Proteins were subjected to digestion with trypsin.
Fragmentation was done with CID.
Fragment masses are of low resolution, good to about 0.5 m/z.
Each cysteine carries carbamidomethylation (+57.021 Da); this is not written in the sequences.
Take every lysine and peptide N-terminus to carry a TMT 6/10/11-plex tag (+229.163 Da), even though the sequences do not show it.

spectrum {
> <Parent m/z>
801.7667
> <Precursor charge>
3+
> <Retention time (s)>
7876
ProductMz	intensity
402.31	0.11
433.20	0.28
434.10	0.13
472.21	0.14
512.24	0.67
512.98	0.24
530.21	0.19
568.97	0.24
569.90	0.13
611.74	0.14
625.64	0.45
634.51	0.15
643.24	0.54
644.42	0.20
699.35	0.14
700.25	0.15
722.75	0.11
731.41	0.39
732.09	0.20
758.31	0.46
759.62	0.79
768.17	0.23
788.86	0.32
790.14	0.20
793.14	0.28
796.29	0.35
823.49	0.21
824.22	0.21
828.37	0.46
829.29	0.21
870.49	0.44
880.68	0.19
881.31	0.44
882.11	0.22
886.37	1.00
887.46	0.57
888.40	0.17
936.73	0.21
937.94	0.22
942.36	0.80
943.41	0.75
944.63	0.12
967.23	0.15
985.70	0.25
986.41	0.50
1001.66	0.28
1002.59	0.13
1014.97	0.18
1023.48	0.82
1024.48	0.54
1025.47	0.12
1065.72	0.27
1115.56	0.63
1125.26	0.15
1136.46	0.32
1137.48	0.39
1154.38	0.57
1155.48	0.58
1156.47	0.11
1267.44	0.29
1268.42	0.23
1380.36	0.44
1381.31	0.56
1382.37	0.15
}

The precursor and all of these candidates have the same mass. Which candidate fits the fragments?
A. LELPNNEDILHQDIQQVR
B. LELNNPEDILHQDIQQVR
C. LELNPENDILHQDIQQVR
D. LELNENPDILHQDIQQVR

Answer: D, LELNENPDILHQDIQQVR. In terms of matched b and y ions, the counts are 22 for A, 23 for B, 23 for C and 26 for D.

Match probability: 0.99
Ion assignments: 886.37 -> y7+, 1023.48 -> y8+, 942.36 -> b6+, 759.62 -> b11++, 512.24 -> y8++ or y4-H2O+, 1115.56 -> b17++, 887.46 -> y7+ M+1, 1154.38 -> b8+, 643.24 -> y5+, 1024.48 -> y8+ M+1, 758.31 -> y6+, 828.37 -> b5+, 881.31 -> b13++, 731.41 -> y12++, 1137.48 -> b8-NH3+, 788.86 -> y13++, 1136.46 -> y9+, 1267.44 -> b9+, 1001.66 -> b15++, 1065.72 -> b16++, 568.97 -> y9++ or y14+++, 1268.42 -> b9+ M+1, 937.94 -> b14++, 829.29 -> b5+ M+1, 823.49 -> b12++, 644.42 -> y5+ M+1, 530.21 -> y4+, 634.51 -> b9++, 472.21 -> b2+, 699.35 -> b4+